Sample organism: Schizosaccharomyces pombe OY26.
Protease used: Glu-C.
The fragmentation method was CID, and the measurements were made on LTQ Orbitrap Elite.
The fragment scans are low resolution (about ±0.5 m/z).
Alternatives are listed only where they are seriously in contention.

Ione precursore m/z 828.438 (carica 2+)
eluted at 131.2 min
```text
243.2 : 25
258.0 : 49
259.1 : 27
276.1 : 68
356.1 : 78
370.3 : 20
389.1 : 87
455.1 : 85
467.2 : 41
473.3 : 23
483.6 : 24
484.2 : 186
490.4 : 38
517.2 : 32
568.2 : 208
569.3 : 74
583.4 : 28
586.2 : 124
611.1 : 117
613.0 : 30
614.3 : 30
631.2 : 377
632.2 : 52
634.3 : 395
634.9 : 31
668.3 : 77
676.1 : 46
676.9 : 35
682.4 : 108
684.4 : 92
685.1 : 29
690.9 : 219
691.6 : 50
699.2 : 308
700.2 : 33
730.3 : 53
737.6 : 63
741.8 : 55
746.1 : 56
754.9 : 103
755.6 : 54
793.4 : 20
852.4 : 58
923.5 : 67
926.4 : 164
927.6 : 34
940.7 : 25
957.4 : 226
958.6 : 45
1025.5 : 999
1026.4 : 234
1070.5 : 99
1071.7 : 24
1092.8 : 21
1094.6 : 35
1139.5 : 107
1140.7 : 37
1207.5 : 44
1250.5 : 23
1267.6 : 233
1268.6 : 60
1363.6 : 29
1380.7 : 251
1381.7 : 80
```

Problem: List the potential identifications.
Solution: [Acetyl]-MDPSLIKVVNQLQE (99%)

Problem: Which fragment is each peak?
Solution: 276.1 is y2, 389.1 is y3, 517.2 is y4, 631.2 is y5, 730.3 is y6, 957.4 is y8, 1070.5 is y9, 684.4 is y12++, 586.2 is b5, 699.2 is b6, 926.4 is b8, 1025.5 is b9, 1139.5 is b10, 1267.6 is b11, 634.3 is b11++, 1380.7 is b12, 690.9 is b12++, 754.9 is b13++, 258.0 is y2-H2O, 455.1 is b4-H2O, 568.2 is b5-H2O, 1250.5 is b11-NH3, 1363.6 is b12-NH3, 569.3 is b5-H2O 13C, 632.2 is y5 13C, 700.2 is b6 13C, 1026.4 is b9 13C, 1071.7 is y9 13C, 1140.7 is b10 13C, 1268.6 is b11 13C, 1381.7 is b12 13C

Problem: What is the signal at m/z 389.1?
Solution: The peak at m/z 389.1 is the ion y3, which here means the last 3 residues (LQE), charge 1+.

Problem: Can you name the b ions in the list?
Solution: b5, b6, b8, b9, b10, b11, b12 and b13.

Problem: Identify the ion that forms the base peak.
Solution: The peak at m/z 1025.5 comes from b9, that is, the first 9 residues (MDPSLIKVV), charge 1+.